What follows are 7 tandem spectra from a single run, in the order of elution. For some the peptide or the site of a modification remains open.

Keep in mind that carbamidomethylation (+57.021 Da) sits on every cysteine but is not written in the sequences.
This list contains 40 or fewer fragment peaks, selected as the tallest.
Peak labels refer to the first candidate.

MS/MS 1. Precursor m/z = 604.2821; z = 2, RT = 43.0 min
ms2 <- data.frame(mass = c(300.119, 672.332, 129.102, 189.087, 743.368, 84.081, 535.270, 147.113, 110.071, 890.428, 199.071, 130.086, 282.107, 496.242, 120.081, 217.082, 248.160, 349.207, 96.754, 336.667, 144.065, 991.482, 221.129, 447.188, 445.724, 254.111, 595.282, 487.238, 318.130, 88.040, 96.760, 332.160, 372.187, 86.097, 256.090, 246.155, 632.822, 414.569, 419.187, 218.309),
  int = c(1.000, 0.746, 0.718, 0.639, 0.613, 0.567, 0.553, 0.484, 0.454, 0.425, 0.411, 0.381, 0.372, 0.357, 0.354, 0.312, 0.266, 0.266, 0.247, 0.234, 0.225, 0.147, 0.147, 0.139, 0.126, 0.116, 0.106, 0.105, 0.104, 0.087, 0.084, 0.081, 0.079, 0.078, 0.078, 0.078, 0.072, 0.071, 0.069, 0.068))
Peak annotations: 147.113 y1 +K; 248.160 y2 +T; 349.207 y3 +T; 535.270 y5 +GE; 672.332 y6 +H; 336.667 y6 2+; 743.368 y7 +A; 372.187 y7 2+; 890.428 y8 +F; 445.724 y8 2+; 991.482 y9 +T; 496.242 y9 2+; 217.082 b2 +DT; 318.130 b3 +T; 129.102 y1-H2O; 130.086 y1-NH3; 487.238 y9-H2O 2+; 199.071 b2-H2O; 300.119 b3-H2O; 447.188 b4-H2O; 88.040 a1; 189.087 a2; 595.282 parent-H2O 2+; 84.081 imm. K-NH3; 110.071 imm. H; 120.081 imm. F
Top candidate: DTTFAHGETTK, probability 99%

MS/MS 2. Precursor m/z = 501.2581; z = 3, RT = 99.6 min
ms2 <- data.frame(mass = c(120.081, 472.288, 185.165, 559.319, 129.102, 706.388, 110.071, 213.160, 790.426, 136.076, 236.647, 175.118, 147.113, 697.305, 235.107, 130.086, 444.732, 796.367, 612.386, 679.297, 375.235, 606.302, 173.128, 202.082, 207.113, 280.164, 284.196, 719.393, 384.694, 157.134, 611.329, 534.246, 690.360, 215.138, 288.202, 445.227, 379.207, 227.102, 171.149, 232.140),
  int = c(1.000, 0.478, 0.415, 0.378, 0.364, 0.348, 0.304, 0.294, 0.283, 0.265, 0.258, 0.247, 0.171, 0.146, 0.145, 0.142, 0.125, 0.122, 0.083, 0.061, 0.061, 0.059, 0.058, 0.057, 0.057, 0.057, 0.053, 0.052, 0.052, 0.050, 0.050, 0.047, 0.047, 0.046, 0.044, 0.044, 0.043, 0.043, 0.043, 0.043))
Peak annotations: 175.118 y1 +R; 375.235 y3 +TV; 472.288 y4 +P; 236.647 y4 2+; 559.319 y5 +S; 280.164 y5 2+; 706.388 y6 +F; 379.207 b3 +IQH; 697.305 b6 +CGT; 679.297 b6-H2O; 207.113 int. FS-CO; 235.107 int. FS; 110.071 imm. H; 120.081 imm. F
Top candidate: IQHCGTVFSPTVR, probability 99%

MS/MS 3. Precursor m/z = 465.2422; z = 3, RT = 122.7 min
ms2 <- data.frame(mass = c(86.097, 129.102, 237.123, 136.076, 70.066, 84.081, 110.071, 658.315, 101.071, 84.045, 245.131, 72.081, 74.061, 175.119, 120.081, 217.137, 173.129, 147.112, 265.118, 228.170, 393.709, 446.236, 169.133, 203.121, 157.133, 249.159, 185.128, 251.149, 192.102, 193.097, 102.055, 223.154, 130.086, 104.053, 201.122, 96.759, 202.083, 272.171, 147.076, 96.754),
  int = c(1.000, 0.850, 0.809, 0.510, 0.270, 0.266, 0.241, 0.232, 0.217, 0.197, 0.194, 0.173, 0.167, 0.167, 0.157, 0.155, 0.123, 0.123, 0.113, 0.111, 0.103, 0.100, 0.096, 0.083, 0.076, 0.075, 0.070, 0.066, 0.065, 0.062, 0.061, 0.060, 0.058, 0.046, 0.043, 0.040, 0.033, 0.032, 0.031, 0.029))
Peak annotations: 175.119 y1 +R; 446.236 y4 +GVD; 658.315 y6 +PD; 393.709 y7 2+ +K; 265.118 b2 +TY; 74.061 a1; 237.123 a2; 217.137 int. IM-CO; 228.170 int. VK; 245.131 int. IM; 70.066 imm. P; 72.081 imm. V; 84.081 imm. K-NH3; 86.097 imm. L/I; 104.053 imm. M; 136.076 imm. Y
Top candidate: TYIMVKPDGVDR, probability 90%

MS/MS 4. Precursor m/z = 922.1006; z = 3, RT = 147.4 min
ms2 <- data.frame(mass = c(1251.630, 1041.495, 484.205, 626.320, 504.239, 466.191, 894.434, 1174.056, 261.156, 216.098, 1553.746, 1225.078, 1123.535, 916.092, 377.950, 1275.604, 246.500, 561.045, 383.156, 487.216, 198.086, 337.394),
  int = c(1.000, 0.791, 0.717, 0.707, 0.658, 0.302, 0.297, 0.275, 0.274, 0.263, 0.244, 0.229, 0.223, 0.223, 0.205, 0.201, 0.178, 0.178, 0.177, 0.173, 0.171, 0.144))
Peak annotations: 261.156 y2 +NK; 504.239 y4 +NE; 894.434 y7 +QYV; 1041.495 y8 +F; 1251.630 y10 +PL; 626.320 y10 2+; 1553.746 y13 +SSQ; 1123.535 y20 2+; 1174.056 y21 2+ +T; 216.098 b2 +QS; 487.216 y4-NH3; 198.086 b2-H2O; 916.092 parent-H2O 3+
Top candidate: QSTTTSSSTSDKSSQPLFQYVNENK, probability 90%

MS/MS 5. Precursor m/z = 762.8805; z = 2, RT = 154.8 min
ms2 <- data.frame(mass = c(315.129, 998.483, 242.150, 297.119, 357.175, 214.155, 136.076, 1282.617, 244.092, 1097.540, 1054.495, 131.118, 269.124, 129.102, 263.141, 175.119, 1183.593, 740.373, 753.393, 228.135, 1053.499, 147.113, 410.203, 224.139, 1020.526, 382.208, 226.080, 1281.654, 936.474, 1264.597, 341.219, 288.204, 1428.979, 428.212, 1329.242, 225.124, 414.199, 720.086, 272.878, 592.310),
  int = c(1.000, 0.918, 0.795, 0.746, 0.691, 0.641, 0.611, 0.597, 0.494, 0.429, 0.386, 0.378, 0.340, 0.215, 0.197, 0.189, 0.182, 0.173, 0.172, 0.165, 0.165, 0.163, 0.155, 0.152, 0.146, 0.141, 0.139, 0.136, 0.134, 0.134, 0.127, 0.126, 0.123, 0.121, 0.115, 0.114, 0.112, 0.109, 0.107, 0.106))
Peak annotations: 147.113 y1 +K; 998.483 y9; 1097.540 y10 +V; 1281.654 y12 +AL; 244.092 b2 +EN; 315.129 b3 +A; 428.212 b4 +L; 129.102 y1-H2O; 226.080 b2-H2O; 297.119 b3-H2O; 410.203 b4-H2O; 136.076 imm. Y
Top candidate: ENALVSASYDNTIK, probability 90%

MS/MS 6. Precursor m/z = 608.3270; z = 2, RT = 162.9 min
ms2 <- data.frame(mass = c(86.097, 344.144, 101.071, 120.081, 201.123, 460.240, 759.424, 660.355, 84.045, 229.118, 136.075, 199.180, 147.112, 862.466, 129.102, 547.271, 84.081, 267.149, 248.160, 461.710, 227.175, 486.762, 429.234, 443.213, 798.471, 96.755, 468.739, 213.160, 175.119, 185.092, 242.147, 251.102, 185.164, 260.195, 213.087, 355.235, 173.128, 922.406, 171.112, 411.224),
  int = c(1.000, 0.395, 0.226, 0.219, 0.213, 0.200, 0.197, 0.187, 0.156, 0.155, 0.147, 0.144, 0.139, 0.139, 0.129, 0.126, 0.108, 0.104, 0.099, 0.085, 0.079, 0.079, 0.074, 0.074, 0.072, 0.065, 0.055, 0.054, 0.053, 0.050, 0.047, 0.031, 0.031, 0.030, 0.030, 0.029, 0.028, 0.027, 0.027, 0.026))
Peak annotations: 147.112 y1 +K; 248.160 y2 +T; 460.240 y4 +PD; 547.271 y5 +S; 660.355 y6 +I; 759.424 y7 +V; 229.118 b2 +ID; 344.144 b3 +D; 129.102 y1-H2O; 443.213 y4-NH3; 201.123 a2; 185.092 int. SP; 185.164 int. IV-CO; 213.087 int. PD; 213.160 int. IV; 84.081 imm. K-NH3; 86.097 imm. L/I
Top candidate: IDDIVISPDTK, probability 99%

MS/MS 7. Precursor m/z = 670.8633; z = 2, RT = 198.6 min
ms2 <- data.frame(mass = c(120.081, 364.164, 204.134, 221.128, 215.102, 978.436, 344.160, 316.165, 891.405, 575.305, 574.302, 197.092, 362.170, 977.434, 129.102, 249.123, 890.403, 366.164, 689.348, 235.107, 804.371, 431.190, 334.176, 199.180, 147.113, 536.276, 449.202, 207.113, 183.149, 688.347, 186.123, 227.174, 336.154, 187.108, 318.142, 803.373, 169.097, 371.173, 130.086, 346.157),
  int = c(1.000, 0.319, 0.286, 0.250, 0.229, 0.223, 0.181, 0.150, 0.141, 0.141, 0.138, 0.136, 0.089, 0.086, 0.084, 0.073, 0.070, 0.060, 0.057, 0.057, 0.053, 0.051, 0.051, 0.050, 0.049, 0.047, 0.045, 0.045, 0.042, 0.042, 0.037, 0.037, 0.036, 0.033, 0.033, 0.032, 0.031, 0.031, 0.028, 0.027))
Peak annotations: 536.276 y10 2+
Top candidate: LGVPTVDLDAQGR, probability 60%

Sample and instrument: Material from Trichoplax sp. H2 was analysed. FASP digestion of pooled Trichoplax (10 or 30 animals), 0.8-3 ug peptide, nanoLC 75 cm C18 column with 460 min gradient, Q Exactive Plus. Sample conditions: material: whole animals. Enzymatic digestion was performed using trypsin. Peptides were fragmented with HCD.